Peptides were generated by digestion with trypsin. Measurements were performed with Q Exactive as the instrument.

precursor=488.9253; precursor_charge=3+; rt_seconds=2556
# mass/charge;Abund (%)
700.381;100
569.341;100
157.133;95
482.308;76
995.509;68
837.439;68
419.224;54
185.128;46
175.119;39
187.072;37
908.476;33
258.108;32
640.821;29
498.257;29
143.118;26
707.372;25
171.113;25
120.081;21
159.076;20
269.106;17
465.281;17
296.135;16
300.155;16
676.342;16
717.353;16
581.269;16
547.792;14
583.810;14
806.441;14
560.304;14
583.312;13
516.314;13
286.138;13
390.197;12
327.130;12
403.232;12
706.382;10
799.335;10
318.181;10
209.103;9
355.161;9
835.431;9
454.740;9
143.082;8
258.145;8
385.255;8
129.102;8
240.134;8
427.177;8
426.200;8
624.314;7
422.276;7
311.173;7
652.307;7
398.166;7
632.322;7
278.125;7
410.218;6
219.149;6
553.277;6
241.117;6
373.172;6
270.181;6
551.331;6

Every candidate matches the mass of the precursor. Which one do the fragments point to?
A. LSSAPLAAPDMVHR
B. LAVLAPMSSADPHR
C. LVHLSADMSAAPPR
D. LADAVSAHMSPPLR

Option D. b and y ions with a match: 3 for A, 4 for B, 2 for C and 17 for D.

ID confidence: almost certain
Annotation:
y1 175.119
y3 385.255
y4 482.308
y5 569.341
y6 700.381
y7 837.439
y7++ 419.224
y8 908.476
y8++ 454.740
y9 995.509
y9++ 498.257
y10++ 547.792
y11++ 583.312
y12++ 640.821
y13++ 676.342
b2 185.128
b3 300.155
y4-NH3 465.281
y5-H2O 551.331
y7-H2O++ 410.218
a2 157.133
int. AV-CO 143.118
int. SA 159.076
int. AV 171.113
int. AD 187.072
int. AH 209.103
int. AVS-H2O 240.134
int. ADA 258.108
int. AVS 258.145
int. HM 269.106
int. SAH-H2O 278.125
int. DAV 286.138
int. SAH 296.135
int. DAVS 373.172
int. SAHM 427.177
y11++ iso1 583.810